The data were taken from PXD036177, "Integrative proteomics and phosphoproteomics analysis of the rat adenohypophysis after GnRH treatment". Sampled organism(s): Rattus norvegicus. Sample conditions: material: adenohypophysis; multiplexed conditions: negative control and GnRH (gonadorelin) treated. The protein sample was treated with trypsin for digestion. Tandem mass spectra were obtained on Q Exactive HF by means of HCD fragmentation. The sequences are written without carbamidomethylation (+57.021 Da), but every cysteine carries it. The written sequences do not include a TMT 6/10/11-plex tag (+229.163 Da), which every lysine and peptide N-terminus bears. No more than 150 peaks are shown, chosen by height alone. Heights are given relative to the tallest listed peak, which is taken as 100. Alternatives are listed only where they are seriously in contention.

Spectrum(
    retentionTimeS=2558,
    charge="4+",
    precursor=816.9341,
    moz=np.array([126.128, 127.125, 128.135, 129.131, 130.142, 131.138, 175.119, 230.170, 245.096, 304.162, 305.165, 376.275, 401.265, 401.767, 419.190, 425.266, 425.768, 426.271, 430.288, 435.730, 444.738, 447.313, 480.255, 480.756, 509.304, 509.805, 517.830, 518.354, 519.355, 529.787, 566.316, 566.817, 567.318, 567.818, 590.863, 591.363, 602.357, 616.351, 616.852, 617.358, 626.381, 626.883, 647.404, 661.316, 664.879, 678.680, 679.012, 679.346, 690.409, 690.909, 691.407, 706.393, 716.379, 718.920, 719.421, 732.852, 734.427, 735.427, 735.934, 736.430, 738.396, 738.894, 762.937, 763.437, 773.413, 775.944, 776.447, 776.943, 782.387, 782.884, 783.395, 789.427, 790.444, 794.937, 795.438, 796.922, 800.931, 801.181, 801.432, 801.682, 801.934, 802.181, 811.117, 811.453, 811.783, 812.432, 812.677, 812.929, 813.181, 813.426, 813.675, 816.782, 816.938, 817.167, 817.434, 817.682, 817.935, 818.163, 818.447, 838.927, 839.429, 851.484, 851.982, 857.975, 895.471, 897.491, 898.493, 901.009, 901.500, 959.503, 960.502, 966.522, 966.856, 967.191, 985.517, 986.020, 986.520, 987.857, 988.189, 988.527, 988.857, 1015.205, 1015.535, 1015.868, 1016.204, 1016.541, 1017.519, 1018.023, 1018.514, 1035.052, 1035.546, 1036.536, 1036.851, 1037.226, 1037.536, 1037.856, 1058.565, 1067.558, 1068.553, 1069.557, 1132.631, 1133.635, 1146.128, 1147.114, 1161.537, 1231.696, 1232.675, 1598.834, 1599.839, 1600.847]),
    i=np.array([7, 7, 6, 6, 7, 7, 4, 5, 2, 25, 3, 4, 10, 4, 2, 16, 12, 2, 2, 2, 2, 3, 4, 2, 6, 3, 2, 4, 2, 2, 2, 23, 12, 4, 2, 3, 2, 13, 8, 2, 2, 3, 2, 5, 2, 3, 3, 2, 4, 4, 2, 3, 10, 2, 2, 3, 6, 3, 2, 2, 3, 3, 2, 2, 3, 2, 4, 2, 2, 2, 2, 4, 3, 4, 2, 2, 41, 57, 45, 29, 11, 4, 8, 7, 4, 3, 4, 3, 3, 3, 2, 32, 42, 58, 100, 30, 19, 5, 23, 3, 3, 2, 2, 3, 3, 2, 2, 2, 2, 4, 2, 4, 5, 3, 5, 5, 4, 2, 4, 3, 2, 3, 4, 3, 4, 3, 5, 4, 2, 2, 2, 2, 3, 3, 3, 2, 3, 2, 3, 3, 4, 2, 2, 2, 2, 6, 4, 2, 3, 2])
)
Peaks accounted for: 126.128 is tag reporter, 127.125 is tag reporter, 128.135 is tag reporter, 129.131 is tag reporter, 130.142 is tag reporter, 131.138 is tag reporter, 175.119 is y1, 230.170 is whole tag, 304.162 is y2, 305.165 is y2 13C, 401.265 is b3++, 401.767 is b3++ 13C, 419.190 is y3, 509.304 is b5++, 509.805 is b5++ 13C, 566.817 is b6++, 567.318 is b6++ 13C, 567.818 is b6++ 13C2, 616.351 is b7++, 616.852 is b7++ 13C, 617.358 is b7++ 13C2, 661.316 is y5, 664.879 is b8++, 678.680 is y15+++, 679.012 is y15+++ 13C, 679.346 is y15+++ 13C2, 732.852 is y10++, 738.396 is b9++, 738.894 is b9++ 13C, 782.387 is y11++, 782.884 is y11++ 13C, 794.937 is b10++, 795.438 is b10++ 13C, 800.931 is prec-CH4SO++++, 801.181 is prec-CH4SO++++ 13C, 801.432 is prec-CH4SO++++ 13C2, 801.682 is prec-CH4SO++++ 13C3, 812.432 is prec-H2O++++, 812.677 is prec-NH3++++, 812.929 is prec-NH3++++ 13C, 813.181 is prec-NH3++++ 13C2, 813.426 is prec-NH3++++ 13C3, 816.938 is prec++++, 838.927 is y12++, 839.429 is y12++ 13C, 851.484 is b11++, 851.982 is b11++ 13C, 895.471 is y13++, 901.009 is b12++, 985.517 is y15-CH4SO++, 986.020 is y15-CH4SO++ 13C, 986.520 is y15-CH4SO++ 13C2, 987.857 is b20+++, 988.189 is b20+++ 13C, 988.527 is b20+++ 13C2, 988.857 is b20+++ 13C3, 1017.519 is y15++, 1018.023 is y15++ 13C, 1132.631 is b6, 1133.635 is b6 13C, 1231.696 is b7
Interpretation: VKDTDDVPM[+15.9949]ILVGNKCDLEDER (confident, 99%)
Modified residues: oxidation on M9; Elemental formula: C130[13C]12H237N32[15N]3O47S2; Calculated monoisotopic mass: 3263.6986 Da; Intensity explained: 48%; Taxon: Rattus norvegicus; Observed mass: 3263.707 Da; Order not fixed by the main ion series: V1-D3, T4-D5, G13-D17, L18-E19